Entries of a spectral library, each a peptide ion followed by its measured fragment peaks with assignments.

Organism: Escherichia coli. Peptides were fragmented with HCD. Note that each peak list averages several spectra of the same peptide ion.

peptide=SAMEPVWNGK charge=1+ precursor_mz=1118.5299
1101.492, 11 precursor-17
960.446, 4 y8
829.413, 3 y7
811.404, 4 y7-18
801.352, 10 b7
773.366, 4 a7
700.377, 100 y6
683.349, 23 y6-17
682.366, 4
615.274, 18 b6
587.290, 3 a6
560.217, 4
516.212, 12 b5
504.256, 73 y4
497.250, 21 int PVWN
487.229, 24
486.244, 5 y4-18
473.208, 5
470.203, 5
452.235, 3
419.158, 24 b4
401.146, 3
391.160, 3 a4
383.208, 17 int PVW
355.212, 4
318.176, 37 y3
301.152, 4
290.117, 13 b3
288.117, 3
280.164, 3
262.012, 2
261.090, 15 int ME
245.096, 5
214.154, 5
204.134, 20 y2
203.085, 3 int AM
201.807, 3
197.510, 2
197.128, 25 int PV
175.119, 3
169.133, 22 int PV-28
159.091, 28 imm W
147.113, 5 y1
129.103, 5 y1-18
124.983, 2
115.087, 4
104.053, 27 imm M
97.367, 11
94.811, 3
93.038, 3
86.097, 3
84.081, 3 imm K-17
77.820, 5
Estimated confidence: 99%

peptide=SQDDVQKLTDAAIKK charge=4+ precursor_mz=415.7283
886.497, 7
859.530, 7 y8
755.456, 25
746.446, 12 y7
738.429, 4
645.397, 11 y6
641.414, 13
607.881, 4 y11^2
574.309, 27
565.797, 7
549.836, 12 y10-17^2
549.342, 7 y10-18^2
545.807, 8
530.370, 10 y5
513.318, 100
500.775, 36
494.317, 6 y9^2
492.262, 13
489.265, 5
459.332, 12 y4
448.744, 6
443.753, 12
441.165, 4
413.170, 6
407.733, 4
399.966, 4
399.714, 4
388.295, 11 y3
378.232, 6
373.727, 4 y7^2
360.137, 4
321.211, 4
275.210, 15 y2
265.689, 10 y5^2
262.121, 14
258.111, 4
257.198, 4 y2-18
257.162, 9
247.146, 10
246.092, 14
243.147, 9
240.136, 7
239.152, 4
231.063, 7
230.170, 4 y4^2
229.066, 4
228.136, 4
226.120, 11
219.151, 51
218.098, 13
216.100, 13 b2
209.094, 4
203.068, 6
199.073, 5 b2-17
187.109, 5
185.057, 8
181.062, 11
175.120, 12
170.094, 11
147.114, 13 y1
130.087, 6 y1-17
129.103, 74 y1-18
120.082, 80
115.088, 6
Estimated confidence: 99%

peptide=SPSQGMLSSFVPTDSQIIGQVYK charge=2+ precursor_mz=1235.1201
1882.974, 9
1769.840, 11
1768.892, 17 y16
1682.854, 12
1681.892, 10 y15
1595.770, 10
1594.906, 10 y14
1448.722, 11 y13+i
1447.739, 20 y13
1350.656, 25
1348.710, 100 y12
1332.673, 7
1121.516, 18 b11
1040.528, 6
1036.602, 11
1035.558, 19 y9
1022.479, 12 b10
1005.431, 8 b10-17
1004.440, 7 b10-18
940.476, 9
857.399, 6 b9-18
820.467, 12 y7
788.369, 8 b8
770.355, 7 b8-18
755.391, 11
752.325, 6
707.406, 26 y6
702.302, 7
701.322, 15 b7
684.309, 7 b7-17
673.340, 7 a7
642.308, 15 int PTDSQI
595.309, 7
594.321, 37 y5
588.249, 18 b6
570.234, 8 b6-18
529.227, 16 int PTDSQ
512.243, 21
511.214, 7
501.210, 8 int PSQGM
457.198, 8 b5
441.181, 6
422.172, 6
400.179, 9 b4
314.142, 8
313.147, 11 int PSQ
310.175, 13 y2
303.995, 23
273.122, 7 int SQG
203.770, 5
185.093, 10 b2
Estimated confidence: 99%

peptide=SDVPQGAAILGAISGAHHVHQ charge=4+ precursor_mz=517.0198
1113.557, 20 y11
985.499, 19 y9
872.412, 99 y8
830.430, 23
785.380, 36 y7
731.360, 19
726.342, 61 b8
698.348, 24 a8
657.322, 33 y5
655.306, 19 b7
627.272, 28
613.825, 17 y12^2
589.285, 55
584.268, 21 b6
561.290, 17
557.283, 48 y11^2
538.299, 46 int PQGAAI
520.264, 46 y4
510.304, 21
502.253, 24 y4-18
493.252, 30 y9^2
490.216, 44
462.222, 23
436.710, 51 y8^2
425.214, 68 int PQGAA
408.188, 22
397.220, 20
383.204, 20 y3
356.184, 18
354.178, 55 int PQGA
326.183, 17
313.188, 18 int GAAI
302.135, 16 b3
284.136, 91 y2
283.140, 61 int PQG
249.098, 25
226.119, 76
218.150, 18
203.066, 65 b2
201.124, 39
200.103, 23 int GAA
199.181, 21
198.124, 20
197.129, 23
185.129, 28
175.119, 55
175.072, 33 a2
173.129, 24
171.113, 52
169.134, 24
157.134, 64
157.061, 29
147.113, 32
147.077, 52 y1
143.118, 19
136.076, 24
130.086, 18
130.050, 29 y1-17
129.102, 44
129.066, 20 y1-18
120.081, 59
115.087, 32
110.071, 100 imm H
101.071, 32 imm Q
Estimated confidence: 99%

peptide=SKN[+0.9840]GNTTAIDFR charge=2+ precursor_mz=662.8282
1109.521, 56 y10
1092.498, 6 y10-17
1091.511, 4 y10-18
1064.512, 2
1003.468, 8 b10
994.494, 16 y9
985.456, 2 b10-18
937.472, 5 y8
919.407, 4
902.439, 4
823.430, 7 y7
800.399, 2
775.356, 2 b8
722.383, 8 y6
653.820, 7 precursor-18^2
645.311, 4
621.336, 6 y5
619.310, 6 y11^2
550.298, 3 y4
542.220, 1
520.253, 4
502.226, 2 b5
476.261, 7
437.214, 5 y3
420.189, 1 y3-17
407.228, 6
391.234, 6
388.185, 2 b4
331.161, 7 b3
322.187, 63 y2
313.150, 2 b3-18
305.160, 2 y2-17
287.099, 1 int N[+0.9840]GN
272.124, 7
261.123, 1
244.165, 22
244.129, 2 int KN[+0.9840]
234.144, 3
233.128, 2
228.134, 2
226.119, 1
216.134, 29 b2
216.099, 2 int NT
201.123, 1
199.108, 4 b2-17
198.124, 7 b2-18
198.087, 3 int NT-18
187.107, 3
181.097, 1
175.119, 12 y1
171.113, 6
159.092, 2
158.092, 2 y1-17
147.113, 7
139.087, 1
136.076, 9
130.086, 3
129.102, 100
123.393, 1
123.281, 3
120.081, 4 imm F
110.072, 7
102.055, 2
101.071, 2
Estimated confidence: 99%